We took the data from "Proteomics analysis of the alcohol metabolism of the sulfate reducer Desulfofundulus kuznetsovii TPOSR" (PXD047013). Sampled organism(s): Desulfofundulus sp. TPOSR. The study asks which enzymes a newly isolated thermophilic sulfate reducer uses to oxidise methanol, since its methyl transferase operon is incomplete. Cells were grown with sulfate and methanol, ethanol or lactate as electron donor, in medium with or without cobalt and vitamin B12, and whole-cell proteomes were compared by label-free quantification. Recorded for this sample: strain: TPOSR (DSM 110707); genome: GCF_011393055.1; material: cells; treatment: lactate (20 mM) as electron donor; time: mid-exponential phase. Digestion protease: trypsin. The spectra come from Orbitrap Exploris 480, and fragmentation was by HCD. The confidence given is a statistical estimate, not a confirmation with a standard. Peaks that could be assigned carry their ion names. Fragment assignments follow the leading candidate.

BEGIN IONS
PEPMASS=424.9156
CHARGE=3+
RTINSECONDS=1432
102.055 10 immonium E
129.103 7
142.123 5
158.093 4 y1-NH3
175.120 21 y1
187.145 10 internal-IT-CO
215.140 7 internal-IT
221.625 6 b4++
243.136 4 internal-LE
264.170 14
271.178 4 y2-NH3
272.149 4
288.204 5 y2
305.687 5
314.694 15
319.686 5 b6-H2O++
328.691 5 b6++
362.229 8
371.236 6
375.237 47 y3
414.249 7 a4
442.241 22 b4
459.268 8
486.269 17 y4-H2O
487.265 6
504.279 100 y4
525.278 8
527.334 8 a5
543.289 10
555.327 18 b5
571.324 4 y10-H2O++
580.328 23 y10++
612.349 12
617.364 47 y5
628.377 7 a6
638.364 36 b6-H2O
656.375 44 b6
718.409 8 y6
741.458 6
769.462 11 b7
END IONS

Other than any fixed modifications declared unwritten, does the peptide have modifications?
No modification to report.

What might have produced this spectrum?
LGRDITLESLR
Reliability: very strong, 99%